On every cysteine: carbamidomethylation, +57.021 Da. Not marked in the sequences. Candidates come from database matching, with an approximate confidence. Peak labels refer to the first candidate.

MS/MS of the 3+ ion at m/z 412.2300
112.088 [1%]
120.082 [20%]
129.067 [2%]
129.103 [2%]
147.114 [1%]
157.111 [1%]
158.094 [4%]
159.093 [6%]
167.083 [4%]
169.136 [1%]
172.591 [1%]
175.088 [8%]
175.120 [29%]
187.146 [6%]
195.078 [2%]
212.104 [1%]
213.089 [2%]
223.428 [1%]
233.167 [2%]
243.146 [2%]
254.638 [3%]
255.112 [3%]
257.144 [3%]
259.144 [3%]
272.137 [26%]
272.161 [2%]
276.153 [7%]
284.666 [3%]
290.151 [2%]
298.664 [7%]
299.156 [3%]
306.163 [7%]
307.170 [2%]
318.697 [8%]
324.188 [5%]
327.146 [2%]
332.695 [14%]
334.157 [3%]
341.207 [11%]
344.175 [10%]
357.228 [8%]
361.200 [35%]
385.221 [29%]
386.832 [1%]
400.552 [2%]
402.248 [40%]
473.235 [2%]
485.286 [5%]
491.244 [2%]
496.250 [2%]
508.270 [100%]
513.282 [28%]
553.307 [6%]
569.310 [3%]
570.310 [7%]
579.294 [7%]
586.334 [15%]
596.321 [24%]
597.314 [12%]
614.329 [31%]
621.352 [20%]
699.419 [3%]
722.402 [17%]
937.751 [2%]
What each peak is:
175.12 y1
361.20 y2
508.27 y3
254.64 y3(2+)
621.35 y4
722.40 y5
272.14 b2
385.22 b3
513.28 b4
257.14 b4(2+)
614.33 b5
157.11 y1-18
158.09 y1-17
344.18 y2-17
172.59 y2-17(2+)
491.24 y3-17
255.11 b2-17
496.25 b4-17
596.32 b5-18
298.66 b5-18(2+)
299.16 b5-17(2+)
357.23 a3
485.29 a4
586.33 a5
306.16 int. FW-28
334.16 int. FW
112.09 R-17 immonium
120.08 F immonium
159.09 W immonium
Sequence: RDLQTLFWR
ID confidence: 0.99
Mods: none; Chemical formula: C57H87N17O14; Monoisotopic mass: 1233.6618 Da; Precursor error: +5.1 ppm; Matched intensity: 72%; Protein: N-acetylglutamate synthase, mitochondrial (NAGS, Q8N159); Position in protein: 466-474; Observed mass: 1233.668 Da

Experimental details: Species of origin: Homo sapiens. Peptides were produced with trypsin as the protease. MS/MS fragmentation: HCD.